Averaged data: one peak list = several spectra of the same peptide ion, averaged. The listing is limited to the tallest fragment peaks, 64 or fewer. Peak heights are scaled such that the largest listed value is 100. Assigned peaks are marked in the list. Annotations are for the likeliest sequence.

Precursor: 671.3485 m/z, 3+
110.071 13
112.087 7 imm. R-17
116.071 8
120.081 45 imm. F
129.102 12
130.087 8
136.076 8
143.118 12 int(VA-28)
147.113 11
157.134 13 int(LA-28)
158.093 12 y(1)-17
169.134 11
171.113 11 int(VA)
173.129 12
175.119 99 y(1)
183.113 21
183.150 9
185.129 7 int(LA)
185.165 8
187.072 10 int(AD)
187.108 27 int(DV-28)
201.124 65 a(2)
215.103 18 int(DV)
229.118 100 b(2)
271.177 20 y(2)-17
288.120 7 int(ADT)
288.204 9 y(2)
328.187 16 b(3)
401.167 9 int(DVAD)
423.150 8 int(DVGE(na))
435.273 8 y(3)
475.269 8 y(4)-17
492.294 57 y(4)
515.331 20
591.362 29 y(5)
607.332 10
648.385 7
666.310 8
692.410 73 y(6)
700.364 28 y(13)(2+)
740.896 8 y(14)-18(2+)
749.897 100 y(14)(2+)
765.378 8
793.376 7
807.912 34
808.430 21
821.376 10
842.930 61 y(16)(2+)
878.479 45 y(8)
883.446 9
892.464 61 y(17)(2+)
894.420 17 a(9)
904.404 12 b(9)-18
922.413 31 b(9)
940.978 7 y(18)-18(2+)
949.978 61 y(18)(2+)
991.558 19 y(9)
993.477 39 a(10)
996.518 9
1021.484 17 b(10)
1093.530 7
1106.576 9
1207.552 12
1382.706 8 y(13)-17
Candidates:
1. IDVADVGETVLADTVGFIR, carrying a sodium ion in place of a proton (+21.982 Da) at an undetermined site (99%)

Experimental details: The biological source of the sample is Escherichia coli. The spectra were recorded with HCD fragmentation.